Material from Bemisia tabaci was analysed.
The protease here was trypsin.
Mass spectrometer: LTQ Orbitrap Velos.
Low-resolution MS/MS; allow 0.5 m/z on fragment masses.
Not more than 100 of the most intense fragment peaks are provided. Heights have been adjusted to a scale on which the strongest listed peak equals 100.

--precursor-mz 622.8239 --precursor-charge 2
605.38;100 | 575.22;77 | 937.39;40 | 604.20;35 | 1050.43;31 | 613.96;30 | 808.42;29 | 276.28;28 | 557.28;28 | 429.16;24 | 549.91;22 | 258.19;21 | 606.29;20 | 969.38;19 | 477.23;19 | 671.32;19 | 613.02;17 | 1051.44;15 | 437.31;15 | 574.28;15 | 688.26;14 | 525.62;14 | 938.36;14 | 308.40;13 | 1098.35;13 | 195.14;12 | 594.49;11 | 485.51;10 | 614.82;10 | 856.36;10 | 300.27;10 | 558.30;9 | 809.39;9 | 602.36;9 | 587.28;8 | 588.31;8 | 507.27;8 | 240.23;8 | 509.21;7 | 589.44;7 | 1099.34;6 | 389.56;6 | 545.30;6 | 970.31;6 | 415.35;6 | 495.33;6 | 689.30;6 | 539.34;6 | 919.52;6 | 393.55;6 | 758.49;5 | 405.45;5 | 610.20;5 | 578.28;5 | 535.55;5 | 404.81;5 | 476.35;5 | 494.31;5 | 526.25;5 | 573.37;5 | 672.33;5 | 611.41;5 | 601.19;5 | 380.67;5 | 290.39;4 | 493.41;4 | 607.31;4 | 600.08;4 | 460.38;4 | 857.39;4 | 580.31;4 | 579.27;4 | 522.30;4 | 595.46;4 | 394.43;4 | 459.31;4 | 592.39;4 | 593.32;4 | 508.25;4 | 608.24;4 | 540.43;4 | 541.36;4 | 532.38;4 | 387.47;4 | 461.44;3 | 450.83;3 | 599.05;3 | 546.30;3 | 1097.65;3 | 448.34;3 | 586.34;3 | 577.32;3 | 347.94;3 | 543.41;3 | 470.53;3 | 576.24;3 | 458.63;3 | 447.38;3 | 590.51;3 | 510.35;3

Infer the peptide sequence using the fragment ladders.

For precursor m/z 622.8239 and charge 2+: neutral mass 1243.633 Da.

y series | from C-terminus | start H2O + H+ (19.018):
y2 276.28: +257.26 = possibly A + W, or E + K/Q, or R + T
y ion 557.28: +281.00 = an open gap
y ion 671.32: +114.04 = N
y ion 808.42: +137.10 = H
y ion 937.39: +128.97 = E
y ion 1050.43: +113.04 = L/I
From the last y ion up to MH+: 194.21 = possibly G + H, or P + P

The b series goes from the N-terminus, and its starting value is a proton (1.007):
b2 195.14: +194.13 = possibly G + H, or P + P
b4 437.31: +242.17 = possibly E + L/I, or K/Q + N
b5 574.28: +136.97 = H
b6 688.26: +113.98 = N
b8 856.36: +168.10 = possibly A + P
b9 969.38: +113.02 = L/I
b10 1098.35: +128.97 = E
Gap between the last b ion and the whole peptide (MH+, less water): 128.28 = K/Q

These steps get as far as <gap 194.13>LEHN<gap 168.10>LE(K/Q), leaving the gaps open. Read L as L or I.

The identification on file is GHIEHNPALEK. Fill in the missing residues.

GH accounts for the 194.13 gap (calc. 194.080).
PA accounts for the 168.10 gap (calc. 168.090).
Calculated mass 1243.631 Da; observed 1243.633 Da.

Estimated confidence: firm
What each peak is:
- y8, 937.39
- y9, 1050.43
- prec-H2O²⁺, 613.96
- y7, 808.42
- y2, 276.28
- y5, 557.28
- b10²⁺, 549.91
- y2-H2O, 258.19
- b9, 969.38
- y6, 671.32
- y9+i, 1051.44
- b4, 437.31
- b5, 574.28
- b6, 688.26
- y8+i, 938.36
- b10, 1098.35
- b2, 195.14
- y10²⁺, 594.49
- b8, 856.36
- y5+i, 558.30
- y7+i, 809.39
- b10+i, 1099.34
- b9+i, 970.31
- b6+i, 689.30
- y5-H2O, 539.34
- y6+i, 672.33
- b8+i, 857.39